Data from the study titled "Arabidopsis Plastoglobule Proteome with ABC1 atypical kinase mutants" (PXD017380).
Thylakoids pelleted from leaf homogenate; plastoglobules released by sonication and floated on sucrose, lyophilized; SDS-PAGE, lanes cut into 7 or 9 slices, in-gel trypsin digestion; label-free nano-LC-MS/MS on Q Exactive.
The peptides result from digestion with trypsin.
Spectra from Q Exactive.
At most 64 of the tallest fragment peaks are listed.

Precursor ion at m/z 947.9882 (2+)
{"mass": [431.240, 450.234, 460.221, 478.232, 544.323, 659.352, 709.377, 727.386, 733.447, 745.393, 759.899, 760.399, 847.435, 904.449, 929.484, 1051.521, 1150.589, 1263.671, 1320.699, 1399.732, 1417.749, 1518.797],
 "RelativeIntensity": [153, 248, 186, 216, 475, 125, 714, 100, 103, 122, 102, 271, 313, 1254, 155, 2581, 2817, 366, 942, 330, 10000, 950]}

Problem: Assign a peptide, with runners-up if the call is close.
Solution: GGVYTPGIVFGSTDIQQR
Estimated probability: 0.99

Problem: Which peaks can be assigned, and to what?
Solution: 431.24: y3; 544.32: y4; 659.35: y5; 760.40: y6; 847.44: y7; 904.45: y8; 1051.52: y9; 1150.59: y10; 1263.67: y11; 1320.70: y12; 1417.75: y13; 709.38: y13++; 1518.80: y14; 759.90: y14++; 478.23: b5; 745.39: b8; 1399.73: y13-H2O; 460.22: b5-H2O; 727.39: b8-H2O; 450.23: a5

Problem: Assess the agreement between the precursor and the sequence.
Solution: That is an error of +1.8 ppm, since the calculated m/z is 947.9865.

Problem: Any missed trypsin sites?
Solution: Zero missed sites.

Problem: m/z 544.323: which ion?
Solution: At m/z 544.323: y4, corresponding to the last 4 residues (IQQR), charge 1+.